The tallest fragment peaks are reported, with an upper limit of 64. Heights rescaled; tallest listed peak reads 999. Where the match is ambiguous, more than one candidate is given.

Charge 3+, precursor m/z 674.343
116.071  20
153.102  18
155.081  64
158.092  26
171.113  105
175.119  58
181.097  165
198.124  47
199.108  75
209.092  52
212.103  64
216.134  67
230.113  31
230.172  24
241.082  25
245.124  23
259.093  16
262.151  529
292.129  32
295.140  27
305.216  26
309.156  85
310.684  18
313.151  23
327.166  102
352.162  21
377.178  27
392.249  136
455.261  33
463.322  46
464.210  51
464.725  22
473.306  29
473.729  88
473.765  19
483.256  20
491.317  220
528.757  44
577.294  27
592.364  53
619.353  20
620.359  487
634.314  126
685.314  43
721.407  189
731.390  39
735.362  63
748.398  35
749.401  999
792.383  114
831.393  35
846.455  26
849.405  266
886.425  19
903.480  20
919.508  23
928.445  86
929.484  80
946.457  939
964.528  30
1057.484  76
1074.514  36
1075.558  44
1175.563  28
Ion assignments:
mz,ion
175.119,y1 +R
262.151,y2 +S
377.178,y3 +D
464.210,y4 +S
577.294,y5 +L
634.314,y6 +G
735.362,y7 +T
792.383,y8 +G
849.405,y9 +G
946.457,y10 +P
473.729,y10^2+
1074.514,y11 +Q
1175.563,y12 +T
392.249,b1 +[TMTpro]-S
491.317,b2 +V
620.359,b3 +E
749.401,b4 +E
846.455,b5 +P
1075.558,b7 +TQ
158.092,y1-NH3
245.124,y2-NH3
831.393,y9-H2O
928.445,y10-H2O
464.725,y10-H2O^2+
1057.484,y11-NH3
528.757,y11-H2O^2+
473.306,b2-H2O
731.390,b4-H2O
929.484,b6-H2O
463.322,a2
592.364,a3
721.407,a4
155.081,internal-PG
171.113,internal-GL
181.097,internal-PT-H2O
199.108,internal-PT
212.103,internal-PGG
230.113,internal-TQ
241.082,internal-EE-H2O
259.093,internal-EE
309.156,internal-PTQ-H2O
313.151,internal-PGGT
327.166,internal-PTQ
483.256,internal-PGGTGL
305.216,tag ion
Call: [TMTpro]-SVEEPTQPGGTGLSDSR
Confidence: 0.99
Mods: a TMTpro tag on the N-terminus | Molecular formula: C77[13C]7H138N22[15N]2O33 | Cleavages seen: 16 of 16 | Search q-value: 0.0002 | Protein: Kinesin light chain 2 (KLC2, Q9H0B6) | Species: Homo sapiens | Precursor neutral mass: 2020.007 Da

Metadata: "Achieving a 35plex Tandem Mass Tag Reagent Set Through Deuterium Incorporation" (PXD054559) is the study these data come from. The material is from Homo sapiens. Conditions of this sample: material: cells. The digestion used trypsin. Fragmentation technique: HCD.